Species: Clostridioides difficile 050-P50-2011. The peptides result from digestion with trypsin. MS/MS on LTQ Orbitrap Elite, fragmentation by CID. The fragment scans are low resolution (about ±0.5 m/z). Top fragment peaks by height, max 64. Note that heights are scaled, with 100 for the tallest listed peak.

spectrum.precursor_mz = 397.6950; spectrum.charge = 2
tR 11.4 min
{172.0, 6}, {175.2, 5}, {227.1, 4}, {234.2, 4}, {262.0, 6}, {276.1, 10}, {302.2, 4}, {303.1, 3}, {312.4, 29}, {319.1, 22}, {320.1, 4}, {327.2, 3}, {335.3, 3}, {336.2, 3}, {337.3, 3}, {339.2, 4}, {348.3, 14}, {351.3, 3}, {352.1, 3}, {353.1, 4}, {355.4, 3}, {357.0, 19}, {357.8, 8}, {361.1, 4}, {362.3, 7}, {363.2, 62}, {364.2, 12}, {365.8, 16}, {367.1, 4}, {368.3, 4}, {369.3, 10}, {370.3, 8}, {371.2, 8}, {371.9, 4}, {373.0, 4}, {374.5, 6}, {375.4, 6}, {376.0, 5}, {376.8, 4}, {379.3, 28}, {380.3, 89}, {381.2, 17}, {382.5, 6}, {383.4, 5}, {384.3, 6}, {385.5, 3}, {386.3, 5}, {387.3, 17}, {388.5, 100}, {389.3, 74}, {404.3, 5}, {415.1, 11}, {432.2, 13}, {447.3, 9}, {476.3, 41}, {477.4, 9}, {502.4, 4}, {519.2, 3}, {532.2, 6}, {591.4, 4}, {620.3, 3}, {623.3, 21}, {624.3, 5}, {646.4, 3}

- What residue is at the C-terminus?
  Arginine [R].

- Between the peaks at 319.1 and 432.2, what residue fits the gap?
  The peaks are 113.1 apart, matching leucine or isoleucine (L/I) with residue mass 113.1.

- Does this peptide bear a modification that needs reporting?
  Yes, list oxidation on M3.

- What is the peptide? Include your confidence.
  GNM[Oxidation]ISTR
How sure: very high
Competing matches: none

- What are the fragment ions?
  172.0 is b2, 175.2 is y1, 276.1 is y2, 302.2 is b3-NH3, 312.4 is y5++, 319.1 is b3, 363.2 is y3, 364.2 is y3 isotope, 369.3 is y6++, 388.5 is prec-H2O++, 415.1 is b4-NH3, 432.2 is b4, 476.3 is y4, 477.4 is y4 isotope, 519.2 is b5, 620.3 is b6, 623.3 is y5, 624.3 is y5 isotope

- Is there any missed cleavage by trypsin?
  No missed cleavages.

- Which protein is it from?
  Riboflavin transporter (KRQ00_001367, A0A9P3YQ52), residues 8 to 14; it is shared, with other genes numbering 1.

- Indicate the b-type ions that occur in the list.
  b2, b3, b4, b5 and b6.

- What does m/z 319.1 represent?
  m/z 319.1, ion b3, the first 3 residues (GNM), charge 1+.